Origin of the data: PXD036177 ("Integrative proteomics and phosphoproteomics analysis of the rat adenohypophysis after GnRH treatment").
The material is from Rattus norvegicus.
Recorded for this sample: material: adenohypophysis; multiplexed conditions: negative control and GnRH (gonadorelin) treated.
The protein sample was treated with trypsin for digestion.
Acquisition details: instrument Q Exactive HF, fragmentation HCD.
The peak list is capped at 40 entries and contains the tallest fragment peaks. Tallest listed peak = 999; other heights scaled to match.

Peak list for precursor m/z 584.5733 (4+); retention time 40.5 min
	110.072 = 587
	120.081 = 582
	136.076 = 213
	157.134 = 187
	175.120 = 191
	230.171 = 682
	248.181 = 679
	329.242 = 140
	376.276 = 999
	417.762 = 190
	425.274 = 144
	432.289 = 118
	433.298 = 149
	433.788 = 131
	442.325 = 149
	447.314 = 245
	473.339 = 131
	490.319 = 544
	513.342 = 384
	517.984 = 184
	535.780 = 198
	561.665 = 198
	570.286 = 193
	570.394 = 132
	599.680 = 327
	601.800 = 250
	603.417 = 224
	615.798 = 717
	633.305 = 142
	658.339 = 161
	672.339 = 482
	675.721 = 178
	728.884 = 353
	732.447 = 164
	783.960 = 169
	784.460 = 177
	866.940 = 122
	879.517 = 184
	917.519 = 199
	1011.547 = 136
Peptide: (+229.16)-GNRPNSTNC(+57.02)IIFEINK(+229.16) - 0.99
Modified residues: a TMT 6/10/11-plex tag on the N-terminus, carbamidomethylation on C9 and a TMT 6/10/11-plex tag on K16; Molecular formula: C95[13C]8H169N27[15N]2O30S; Calculated mass: 2334.2520 Da; Precursor mass error: +5.2 ppm; Share of listed intensity explained: 44%; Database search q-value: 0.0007; Protein match: A-kinase anchor protein SPHKAP (Sphkap, P0C6C0); Position in protein: 160-175; Species: Rattus norvegicus
Peak identities:
y1 376.28
y2 490.32
y4 732.45
y5 879.52
b8^2 535.78
b9^2 615.80
b10^2 672.34
b11^2 728.88
b13^2 866.94
imm(F) 120.08
tag ion 230.17